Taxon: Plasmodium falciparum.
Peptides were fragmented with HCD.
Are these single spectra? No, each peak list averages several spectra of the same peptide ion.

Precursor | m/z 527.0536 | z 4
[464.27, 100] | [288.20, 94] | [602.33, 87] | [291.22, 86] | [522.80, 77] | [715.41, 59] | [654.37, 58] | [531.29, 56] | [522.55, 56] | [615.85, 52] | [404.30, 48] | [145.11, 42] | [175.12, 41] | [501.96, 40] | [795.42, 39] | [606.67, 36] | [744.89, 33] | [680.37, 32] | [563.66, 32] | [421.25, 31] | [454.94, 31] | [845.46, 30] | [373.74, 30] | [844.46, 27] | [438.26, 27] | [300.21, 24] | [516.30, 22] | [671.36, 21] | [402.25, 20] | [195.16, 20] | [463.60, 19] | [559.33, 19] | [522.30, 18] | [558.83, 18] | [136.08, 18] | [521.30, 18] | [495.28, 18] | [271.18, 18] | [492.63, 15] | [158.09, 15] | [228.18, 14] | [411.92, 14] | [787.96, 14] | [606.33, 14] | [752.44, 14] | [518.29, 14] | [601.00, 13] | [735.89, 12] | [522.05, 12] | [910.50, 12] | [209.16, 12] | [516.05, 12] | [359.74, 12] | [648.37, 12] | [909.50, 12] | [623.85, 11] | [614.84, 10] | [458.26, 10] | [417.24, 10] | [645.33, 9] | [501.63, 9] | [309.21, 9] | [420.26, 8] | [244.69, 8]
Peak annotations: 464.27 b8(3+) | 288.20 y2 | 602.33 y5 | 522.80 p-NH3(4+) | 715.41 y6 | 531.29 y4 | 522.55 p-H2O(4+) | 615.85 y9(2+) | 145.11 cleaved tag | 175.12 y1 | 501.96 b9(3+) | 795.42 y12(2+) | 606.67 b12(3+) | 744.89 y11(2+) | 680.37 y10(2+) | 563.66 b11(3+) | 421.25 b7(3+) | 373.74 b4(2+) | 844.46 y7 | 438.26 b5(2+) | 300.21 b3-H2O(2+) | 516.30 internal ENK[iTRAQ4plex] | 671.36 y10-H2O(2+) | 402.25 internal K[iTRAQ4plex]E | 559.33 y8(2+) M+1 | 558.83 y8(2+) | 495.28 b6(2+) | 271.18 y2-NH3 | 158.09 y1-NH3 | 787.96 b10(2+) | 752.44 b9(2+) | 735.89 y11-H2O(2+) | 209.16 b1(2+) | 909.50 b12(2+) | 417.24 y3 | 645.33 internal EENK[iTRAQ4plex] | 309.21 b3(2+)
Proposed peptides: {"[iTRAQ4plex]-K[iTRAQ4plex]VTEENK[iTRAQ4plex]ELANELR": "99%"}
Modifications: an iTRAQ 4-plex tag on the N-terminus, an iTRAQ 4-plex tag on K1 and an iTRAQ 4-plex tag on K7
Molecular formula: C82[13C]9H157N24[15N]3O29
Bond coverage: 13 of 13
Order not shown by the fragments: none